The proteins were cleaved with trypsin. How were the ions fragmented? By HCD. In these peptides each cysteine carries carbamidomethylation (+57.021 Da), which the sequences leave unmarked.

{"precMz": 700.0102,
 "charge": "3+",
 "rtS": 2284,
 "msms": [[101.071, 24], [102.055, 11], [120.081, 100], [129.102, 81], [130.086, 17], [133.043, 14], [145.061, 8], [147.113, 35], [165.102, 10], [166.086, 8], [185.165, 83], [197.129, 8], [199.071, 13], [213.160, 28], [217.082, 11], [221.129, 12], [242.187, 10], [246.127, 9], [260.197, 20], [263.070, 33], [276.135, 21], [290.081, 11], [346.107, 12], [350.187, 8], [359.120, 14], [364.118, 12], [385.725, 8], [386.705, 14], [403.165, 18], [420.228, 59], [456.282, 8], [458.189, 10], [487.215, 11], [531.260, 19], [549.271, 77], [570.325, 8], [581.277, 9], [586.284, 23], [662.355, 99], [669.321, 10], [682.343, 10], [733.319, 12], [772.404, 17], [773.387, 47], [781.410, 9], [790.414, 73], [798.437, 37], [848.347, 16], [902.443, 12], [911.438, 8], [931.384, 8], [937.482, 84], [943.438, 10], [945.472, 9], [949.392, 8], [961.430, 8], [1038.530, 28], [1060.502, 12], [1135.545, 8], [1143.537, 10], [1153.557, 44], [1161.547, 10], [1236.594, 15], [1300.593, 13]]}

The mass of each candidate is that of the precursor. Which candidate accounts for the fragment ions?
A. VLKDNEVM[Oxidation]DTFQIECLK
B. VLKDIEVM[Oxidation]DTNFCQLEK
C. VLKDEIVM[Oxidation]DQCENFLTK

A
b and y ions with a match: 20 for A, 4 for B and 5 for C.

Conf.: 99%
Interpreted peaks: 101.07 immonium Q; 102.06 immonium E; 120.08 immonium F; 129.10 y1-H2O; 130.09 y1-NH3; 133.04 immonium C(cam); 147.11 y1; 185.17 a2; 199.07 internal DT-H2O; 213.16 b2; 217.08 internal DT; 242.19 y2-H2O; 260.20 y2; 263.07 internal M[Oxidation]D; 276.14 internal FQ; 290.08 internal EC; 346.11 internal M[Oxidation]DT-H2O; 350.19 b6^2+; 359.12 internal DNE; 364.12 internal M[Oxidation]DT; 386.71 y6-H2O^2+; 403.17 internal IEC; 420.23 y3; 456.28 b4; 458.19 internal DNEV; 487.22 internal KDNE; 531.26 y4-H2O; 549.27 y4; 570.33 b5; 581.28 b10^2+; 662.36 y5; 682.34 b6-NH3; 772.40 y6-H2O; 773.39 y6-NH3; 781.41 b7-NH3; 790.41 y6; 798.44 b7; 911.44 y15-CH4SO^2+; 937.48 y7; 943.44 y15^2+; 945.47 b8; 1038.53 y8; 1060.50 b9; 1135.55 y9-H2O; 1143.54 b10-H2O; 1153.56 y9; 1161.55 b10; 1236.59 y10-CH4SO; 1300.59 y10